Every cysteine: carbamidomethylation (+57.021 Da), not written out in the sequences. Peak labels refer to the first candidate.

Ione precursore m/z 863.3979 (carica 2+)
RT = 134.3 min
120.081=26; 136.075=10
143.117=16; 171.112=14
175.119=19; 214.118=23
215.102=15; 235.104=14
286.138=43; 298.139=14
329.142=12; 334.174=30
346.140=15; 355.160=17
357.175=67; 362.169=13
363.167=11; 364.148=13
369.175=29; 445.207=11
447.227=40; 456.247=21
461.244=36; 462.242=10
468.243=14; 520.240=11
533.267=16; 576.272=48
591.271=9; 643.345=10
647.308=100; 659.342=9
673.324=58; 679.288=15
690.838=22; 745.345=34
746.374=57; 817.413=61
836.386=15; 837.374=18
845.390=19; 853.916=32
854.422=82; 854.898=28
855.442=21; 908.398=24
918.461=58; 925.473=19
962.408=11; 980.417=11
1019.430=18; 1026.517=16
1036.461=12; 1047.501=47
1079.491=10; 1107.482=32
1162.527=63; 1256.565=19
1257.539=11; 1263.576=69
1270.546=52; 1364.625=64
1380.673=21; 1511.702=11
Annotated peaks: 175.119 = y1 | 447.227 = y5 | 576.272 = y6 | 647.308 = y7 | 746.374 = y8 | 817.413 = y9 | 918.461 = y10 | 1047.501 = y11 | 1162.527 = y12 | 1263.576 = y13 | 1364.625 = y14 | 1511.702 = y15 | 215.102 = b2 | 362.169 = b3 | 679.288 = b6 | 980.417 = b9 | 1079.491 = b10 | 445.207 = b4-H2O | 962.408 = b9-H2O | 334.174 = a3 | 143.117 = int(AV-CO) | 171.112 = int(AV) | 346.140 = int(N[Deamidated]FT-H2O) | 357.175 = int(VAEG) | 364.148 = int(N[Deamidated]FT) | 120.081 = Imm-F
Interpretation: VN[Deamidated]FTTDETAVAEGGSAR
Confidence: highly likely
Mods: deamidation on N2; Calculated monoisotopic mass: 1724.7853 Da; Mass error: -2.4 ppm; Share of listed intensity explained: 51%; Stretches of unproven order: V1-N2, G13-A16

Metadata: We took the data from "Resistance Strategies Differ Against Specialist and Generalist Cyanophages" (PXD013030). Recorded for this sample: organism: Synechococcus; treatment: cyanophage infection. Digestion was done with trypsin. Fragmentation by HCD; spectra measured on Q Exactive.